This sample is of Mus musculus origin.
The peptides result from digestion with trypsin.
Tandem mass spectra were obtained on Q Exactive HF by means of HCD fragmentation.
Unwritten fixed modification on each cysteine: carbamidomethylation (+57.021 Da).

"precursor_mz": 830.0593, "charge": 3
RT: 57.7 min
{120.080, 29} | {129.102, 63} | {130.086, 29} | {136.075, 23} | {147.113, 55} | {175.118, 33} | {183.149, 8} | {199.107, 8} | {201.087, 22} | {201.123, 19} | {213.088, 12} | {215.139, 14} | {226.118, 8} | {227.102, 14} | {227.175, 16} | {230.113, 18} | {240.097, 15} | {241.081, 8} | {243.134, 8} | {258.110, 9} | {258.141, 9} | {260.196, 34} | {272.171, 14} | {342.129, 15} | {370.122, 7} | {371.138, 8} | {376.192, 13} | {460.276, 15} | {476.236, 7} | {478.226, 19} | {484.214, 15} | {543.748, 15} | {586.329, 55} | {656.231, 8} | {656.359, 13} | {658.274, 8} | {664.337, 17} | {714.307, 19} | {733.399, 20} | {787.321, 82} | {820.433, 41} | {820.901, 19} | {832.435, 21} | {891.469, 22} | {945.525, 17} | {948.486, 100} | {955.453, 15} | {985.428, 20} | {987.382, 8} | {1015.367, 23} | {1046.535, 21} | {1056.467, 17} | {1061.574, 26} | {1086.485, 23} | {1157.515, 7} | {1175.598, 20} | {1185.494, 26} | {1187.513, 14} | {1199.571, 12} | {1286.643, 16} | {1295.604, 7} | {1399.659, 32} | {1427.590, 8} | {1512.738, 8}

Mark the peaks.
175.118 y1, 376.192 y4, 586.329 y6, 733.399 y7, 820.433 y8, 891.469 y9, 948.486 y10, 1061.574 y11, 1175.598 y12, 658.274 b6, 787.321 b7, 985.428 b9, 1056.467 b10, 1185.494 b11, 1427.590 b13, 714.307 b13++, 1157.515 b23++, 1286.643 y13-NH3, 484.214 b9-H2O++, 199.107 PT internal, 201.087 EA internal, 227.102 EP internal, 120.080 imm. F

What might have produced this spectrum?
DREGEAEPTAEQNLGASFPLGGSR, 99%

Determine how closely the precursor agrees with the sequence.
The error is -2.6 ppm relative to the theoretical m/z of 830.0615.

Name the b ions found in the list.
b6, b7, b9, b10, b11, b13 and b23.